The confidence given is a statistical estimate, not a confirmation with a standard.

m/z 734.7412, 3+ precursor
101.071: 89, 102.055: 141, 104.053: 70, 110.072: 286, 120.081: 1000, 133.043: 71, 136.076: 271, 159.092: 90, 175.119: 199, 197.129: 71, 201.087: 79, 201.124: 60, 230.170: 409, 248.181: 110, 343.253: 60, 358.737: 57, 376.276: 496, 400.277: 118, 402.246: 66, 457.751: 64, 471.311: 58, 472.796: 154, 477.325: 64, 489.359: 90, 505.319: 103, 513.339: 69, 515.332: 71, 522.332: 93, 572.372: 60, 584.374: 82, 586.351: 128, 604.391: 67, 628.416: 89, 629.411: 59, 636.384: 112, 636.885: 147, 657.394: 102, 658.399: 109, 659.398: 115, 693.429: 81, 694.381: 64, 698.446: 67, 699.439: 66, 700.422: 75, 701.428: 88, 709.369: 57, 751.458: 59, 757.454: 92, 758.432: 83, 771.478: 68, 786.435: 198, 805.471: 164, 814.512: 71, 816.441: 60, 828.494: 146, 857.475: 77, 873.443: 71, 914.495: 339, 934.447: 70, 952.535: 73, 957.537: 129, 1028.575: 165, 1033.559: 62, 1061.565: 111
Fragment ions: 102.055 E immonium, 120.081 F immonium, 159.092 W immonium, 175.119 y1, 230.170 intact tag, 400.277 b2, 402.246 y3, 515.332 y4, 586.351 b3, 628.416 y5, 657.394 b4, 757.454 y6, 786.435 b5, 828.494 y7, 857.475 b6, 914.495 b7, 957.537 y8, 1028.575 y9, 1061.565 b8
Proposed sequence: [+229.1629]-AVWAEAGFLAEAELLNLR
Reliability: very strong
Mods: a TMT 6/10/11-plex tag on the N-terminus; Elemental formula: C99[13C]4H161N24[15N]O28; Theoretical neutral mass: 2201.2047 Da; Precursor mass error: -1.3 ppm; Cleavages seen: 15 of 17; Source protein: Transketolase (TKT, P29401); Species: Homo sapiens; Observed mass: 2201.202 Da; Residues whose order the peaks leave open: A1-V2, N16-L17

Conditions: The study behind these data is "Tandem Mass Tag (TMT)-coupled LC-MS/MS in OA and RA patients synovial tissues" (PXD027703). The sample analysed here came from Homo sapiens. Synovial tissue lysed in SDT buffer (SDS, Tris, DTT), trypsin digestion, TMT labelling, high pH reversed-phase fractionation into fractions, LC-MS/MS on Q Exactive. Conditions of this sample: run type: fraction series; material: synovial tissue; mixed groups: rheumatoid arthritis pools and osteoarthritis pools; extract: high pH reversed-phase peptide fraction. Protease: trypsin. Instrument: Q Exactive, HCD.